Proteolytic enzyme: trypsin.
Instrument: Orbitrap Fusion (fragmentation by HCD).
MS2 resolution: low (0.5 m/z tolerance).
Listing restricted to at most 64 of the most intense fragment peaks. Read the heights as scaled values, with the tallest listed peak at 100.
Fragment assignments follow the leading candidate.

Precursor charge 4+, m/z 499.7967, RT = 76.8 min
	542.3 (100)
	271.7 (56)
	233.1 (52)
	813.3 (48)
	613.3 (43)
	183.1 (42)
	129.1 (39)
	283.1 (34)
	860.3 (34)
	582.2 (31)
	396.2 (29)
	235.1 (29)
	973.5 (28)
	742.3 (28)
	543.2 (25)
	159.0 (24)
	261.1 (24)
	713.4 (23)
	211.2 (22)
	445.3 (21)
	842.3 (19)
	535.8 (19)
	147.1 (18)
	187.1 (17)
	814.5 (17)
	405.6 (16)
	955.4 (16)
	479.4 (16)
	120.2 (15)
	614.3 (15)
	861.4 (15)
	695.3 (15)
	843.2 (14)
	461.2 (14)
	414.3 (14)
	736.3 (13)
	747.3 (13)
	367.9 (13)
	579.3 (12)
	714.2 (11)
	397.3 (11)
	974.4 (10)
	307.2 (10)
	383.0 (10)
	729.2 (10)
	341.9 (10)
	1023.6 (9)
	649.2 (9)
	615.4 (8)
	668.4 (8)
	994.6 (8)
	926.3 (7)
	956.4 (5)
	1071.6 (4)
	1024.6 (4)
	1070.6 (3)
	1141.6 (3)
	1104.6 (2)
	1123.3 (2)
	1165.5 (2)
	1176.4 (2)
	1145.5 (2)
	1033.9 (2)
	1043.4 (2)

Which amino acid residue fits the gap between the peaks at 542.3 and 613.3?
The gap amounts to 71.0; the matching residue is alanine (A) at residue mass 71.0.

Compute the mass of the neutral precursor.
The value is 1995.158 Da, the product of (m/z − 1.00728) and 4.

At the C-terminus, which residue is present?
Lysine, written K.

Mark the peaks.
  147.1 y1 +K
  445.3 y4 +GKL
  542.3 y5 +P
  271.7 y5²⁺
  613.3 y6 +A
  307.2 y6²⁺
  742.3 y7 +E
  813.3 y8 +A
  926.3 y9 +I
  1023.6 y10 +P
  341.9 y10³⁺
  261.1 b2 +LF
  860.3 b7
  973.5 b8 +L
  1070.6 b9 +P
  535.8 b9²⁺
  129.1 y1-H2O
  842.3 b7-H2O
  955.4 b8-H2O
  1165.5 b10-H2O
  233.1 a2
  120.2 immonium F
  543.2 y5 13C
  614.3 y6 13C
  861.4 b7 13C
  956.4 b8-H2O 13C
  974.4 b8 13C
  1024.6 y10 13C

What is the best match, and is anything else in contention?
LFIFHTTLPIAEAPGKLK 99%

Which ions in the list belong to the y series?
y1, y4, y5, y6, y7, y8, y9 and y10.

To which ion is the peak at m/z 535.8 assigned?
The peak at m/z 535.8 is the ion b9²⁺, which here means the first 9 residues (LFIFHTTLP), charge 2+.

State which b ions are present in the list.
b2, b7, b8 and b9.